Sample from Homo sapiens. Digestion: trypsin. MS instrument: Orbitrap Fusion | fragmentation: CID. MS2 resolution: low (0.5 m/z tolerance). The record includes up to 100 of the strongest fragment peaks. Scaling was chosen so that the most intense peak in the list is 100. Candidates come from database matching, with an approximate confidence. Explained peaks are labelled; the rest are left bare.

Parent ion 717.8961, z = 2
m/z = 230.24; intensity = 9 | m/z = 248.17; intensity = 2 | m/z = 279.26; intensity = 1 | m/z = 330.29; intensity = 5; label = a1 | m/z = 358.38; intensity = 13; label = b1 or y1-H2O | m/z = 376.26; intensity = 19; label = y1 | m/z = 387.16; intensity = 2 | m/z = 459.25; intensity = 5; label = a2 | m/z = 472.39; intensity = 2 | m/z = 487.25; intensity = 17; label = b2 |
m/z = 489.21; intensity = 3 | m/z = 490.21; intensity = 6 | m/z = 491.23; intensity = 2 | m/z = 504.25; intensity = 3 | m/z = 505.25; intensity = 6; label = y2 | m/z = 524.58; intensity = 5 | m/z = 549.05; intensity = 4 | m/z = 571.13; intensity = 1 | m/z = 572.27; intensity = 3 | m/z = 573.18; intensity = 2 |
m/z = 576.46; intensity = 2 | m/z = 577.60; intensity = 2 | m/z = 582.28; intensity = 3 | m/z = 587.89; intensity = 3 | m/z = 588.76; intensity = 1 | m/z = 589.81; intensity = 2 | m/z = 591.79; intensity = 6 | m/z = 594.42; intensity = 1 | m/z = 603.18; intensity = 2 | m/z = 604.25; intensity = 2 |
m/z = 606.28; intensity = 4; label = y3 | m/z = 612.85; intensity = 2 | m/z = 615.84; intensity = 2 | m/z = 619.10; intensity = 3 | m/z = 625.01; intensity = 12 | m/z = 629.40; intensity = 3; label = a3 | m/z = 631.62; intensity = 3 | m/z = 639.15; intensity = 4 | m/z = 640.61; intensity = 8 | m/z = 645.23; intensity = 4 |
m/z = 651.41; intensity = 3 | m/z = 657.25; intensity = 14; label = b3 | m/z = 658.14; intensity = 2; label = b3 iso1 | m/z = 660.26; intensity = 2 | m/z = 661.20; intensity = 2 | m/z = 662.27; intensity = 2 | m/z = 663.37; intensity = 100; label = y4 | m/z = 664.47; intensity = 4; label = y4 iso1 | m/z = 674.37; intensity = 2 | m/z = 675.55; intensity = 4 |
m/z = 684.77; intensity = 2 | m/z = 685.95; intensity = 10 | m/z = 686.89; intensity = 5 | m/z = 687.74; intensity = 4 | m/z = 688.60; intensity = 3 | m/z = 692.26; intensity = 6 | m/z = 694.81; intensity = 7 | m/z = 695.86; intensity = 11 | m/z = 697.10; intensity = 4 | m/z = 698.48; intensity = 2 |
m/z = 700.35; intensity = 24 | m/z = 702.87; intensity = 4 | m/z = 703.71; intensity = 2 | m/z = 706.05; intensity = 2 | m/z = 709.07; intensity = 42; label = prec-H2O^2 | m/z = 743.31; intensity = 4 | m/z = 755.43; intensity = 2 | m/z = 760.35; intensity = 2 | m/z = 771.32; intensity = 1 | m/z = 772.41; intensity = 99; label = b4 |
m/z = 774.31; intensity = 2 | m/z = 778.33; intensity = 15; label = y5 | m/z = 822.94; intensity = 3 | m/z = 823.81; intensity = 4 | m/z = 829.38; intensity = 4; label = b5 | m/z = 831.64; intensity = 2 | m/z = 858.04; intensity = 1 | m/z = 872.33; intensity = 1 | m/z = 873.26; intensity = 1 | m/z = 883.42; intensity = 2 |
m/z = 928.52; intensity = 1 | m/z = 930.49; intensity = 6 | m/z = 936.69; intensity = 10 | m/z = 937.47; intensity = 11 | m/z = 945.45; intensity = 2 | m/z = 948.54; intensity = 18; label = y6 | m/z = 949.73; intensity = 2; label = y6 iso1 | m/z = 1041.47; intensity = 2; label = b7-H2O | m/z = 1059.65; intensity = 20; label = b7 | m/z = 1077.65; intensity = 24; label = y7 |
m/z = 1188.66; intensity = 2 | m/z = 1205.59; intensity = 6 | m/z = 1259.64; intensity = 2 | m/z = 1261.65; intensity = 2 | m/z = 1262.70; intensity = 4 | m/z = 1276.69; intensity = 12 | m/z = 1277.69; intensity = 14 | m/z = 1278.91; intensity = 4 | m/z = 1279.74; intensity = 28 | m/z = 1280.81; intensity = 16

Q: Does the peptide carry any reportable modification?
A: Yes, list a TMT 6/10/11-plex tag on the N-terminus, acetylation on K3 and a TMT 6/10/11-plex tag on K8.

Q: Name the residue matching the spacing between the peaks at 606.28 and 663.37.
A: A residue mass of 57.02, that of glycine (G), matches the observed gap of 57.09.

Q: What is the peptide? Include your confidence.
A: {"[TMT6plex]-QEK[Acetyl]DGTEK[TMT6plex]": "confident"}

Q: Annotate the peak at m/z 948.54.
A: The signal at m/z 948.54 corresponds to y6, namely the last 6 residues (KDGTEK), charge 1+.

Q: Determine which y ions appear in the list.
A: y1, y2, y3, y4, y5, y6 and y7.